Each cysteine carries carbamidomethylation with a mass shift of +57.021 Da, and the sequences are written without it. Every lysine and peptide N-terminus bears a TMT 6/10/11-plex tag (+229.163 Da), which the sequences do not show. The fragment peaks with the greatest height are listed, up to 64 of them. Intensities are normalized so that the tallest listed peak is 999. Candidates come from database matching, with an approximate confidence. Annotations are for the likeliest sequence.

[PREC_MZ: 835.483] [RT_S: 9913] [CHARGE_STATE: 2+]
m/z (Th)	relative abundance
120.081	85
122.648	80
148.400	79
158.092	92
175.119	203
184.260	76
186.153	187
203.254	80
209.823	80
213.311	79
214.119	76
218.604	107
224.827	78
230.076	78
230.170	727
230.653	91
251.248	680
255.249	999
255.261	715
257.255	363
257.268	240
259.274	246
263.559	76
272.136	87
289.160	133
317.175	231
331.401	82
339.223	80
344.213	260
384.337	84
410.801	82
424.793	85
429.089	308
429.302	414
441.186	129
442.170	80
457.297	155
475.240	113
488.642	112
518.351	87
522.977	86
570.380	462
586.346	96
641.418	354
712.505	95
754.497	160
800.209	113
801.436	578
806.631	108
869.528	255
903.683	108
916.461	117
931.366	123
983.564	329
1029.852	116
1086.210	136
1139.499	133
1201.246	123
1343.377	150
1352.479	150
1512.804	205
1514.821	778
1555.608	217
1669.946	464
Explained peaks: [(230.17, "cleaved tag"), (801.44, "y7"), (1669.95, "precursor"), (570.38, "b4"), (429.30, "a3"), (641.42, "b5"), (983.56, "b8"), (344.21, "b2"), (869.53, "b7"), (175.12, "y1"), (754.50, "b6"), (457.30, "b3"), (289.16, "y3"), (916.46, "y8"), (475.24, "y4"), (158.09, "y1-NH3"), (272.14, "y3-NH3")]
Sequence: GGIIAIDNVLWGGR 0.99
Modified residues: only the fixed ones
Explained intensity: 36%
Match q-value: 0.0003
Protein: Catechol-O-methyltransferase domain containing 1 (A0A3Q2DIW1)
Protein's organism: Cyprinodon variegatus
Residues the ladder does not order: G1-G2, V9-L10

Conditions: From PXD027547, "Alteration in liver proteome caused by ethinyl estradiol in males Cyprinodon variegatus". Sample: Cyprinodon variegatus. Conditions of this sample: run type: fraction series; material: liver; sex: male; TMT mix: 5 ethinyl estradiol 100 ng/L pools and 5 solvent control (DMSO) pools; time: 7 days exposure. The protease used was trypsin. The peptides were measured on LTQ Orbitrap Elite.